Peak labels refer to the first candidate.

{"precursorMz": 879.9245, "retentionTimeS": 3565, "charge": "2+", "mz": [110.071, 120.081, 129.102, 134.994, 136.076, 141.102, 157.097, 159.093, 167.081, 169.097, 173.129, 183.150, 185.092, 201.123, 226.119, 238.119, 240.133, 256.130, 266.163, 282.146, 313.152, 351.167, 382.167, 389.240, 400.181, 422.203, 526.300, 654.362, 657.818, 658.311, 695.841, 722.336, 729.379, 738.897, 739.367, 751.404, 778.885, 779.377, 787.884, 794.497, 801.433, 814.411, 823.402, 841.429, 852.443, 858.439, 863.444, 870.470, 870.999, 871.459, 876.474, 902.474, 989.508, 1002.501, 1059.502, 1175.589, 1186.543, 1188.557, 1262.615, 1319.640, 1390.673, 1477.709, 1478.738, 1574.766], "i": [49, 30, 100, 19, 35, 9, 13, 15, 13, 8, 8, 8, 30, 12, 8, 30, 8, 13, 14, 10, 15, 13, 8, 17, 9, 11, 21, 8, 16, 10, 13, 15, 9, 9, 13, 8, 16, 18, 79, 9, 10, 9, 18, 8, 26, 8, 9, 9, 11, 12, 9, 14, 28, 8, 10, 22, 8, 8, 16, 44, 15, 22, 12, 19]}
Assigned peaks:
| m/z | ion |
|---|---|
| 110.071 | immonium H |
| 120.081 | immonium F |
| 141.102 | int AP-CO |
| 157.097 | a2 |
| 159.093 | immonium W |
| 167.081 | b2-H2O |
| 169.097 | int AP |
| 185.092 | b2 |
| 238.119 | int APS-H2O |
| 256.130 | int APS |
| 266.163 | int HK |
| 282.146 | b3 |
| 313.152 | int PSAG |
| 351.167 | b4-H2O |
| 389.240 | y3 |
| 400.181 | int PSAGS |
| 422.203 | b5-H2O |
| 526.300 | y4 |
| 654.362 | y5 |
| 695.841 | y12++ |
| 778.885 | y14-H2O++ |
| 779.377 | y14-NH3++ |
| 787.884 | y14++ |
| 801.433 | y6 |
| 823.402 | y15++ |
| 902.474 | y7 |
| 989.508 | y8 |
| 1175.589 | y9 |
| 1262.615 | y10 |
| 1319.640 | y11 |
| 1390.673 | y12 |
| 1477.709 | y13 |
| 1574.766 | y14 |
Suggested sequence: [+42.0106]-AAPSAGSWSTFQHKEL - confident
Modified residues: acetylation on the N-terminus
Elemental formula: C79H115N21O25
Monoisotopic mass: 1757.8373 Da
Precursor error: -1.6 ppm
Share of listed intensity explained: 60%
Cleavages seen: 13 of 15
Protein match: Caspase-2 (CASP2, P42575)
Protein's organism: Homo sapiens
Measured neutral mass: 1757.834 Da
Residues the ladder does not order: K14-L16

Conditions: The study covers Escherichia coli and Homo sapiens. Experimental condition: strain: A549; material: cells. Note that the peptides were measured with no protease digestion. For these measurements the instrument was Orbitrap Exploris 480 and fragmentation was done by HCD.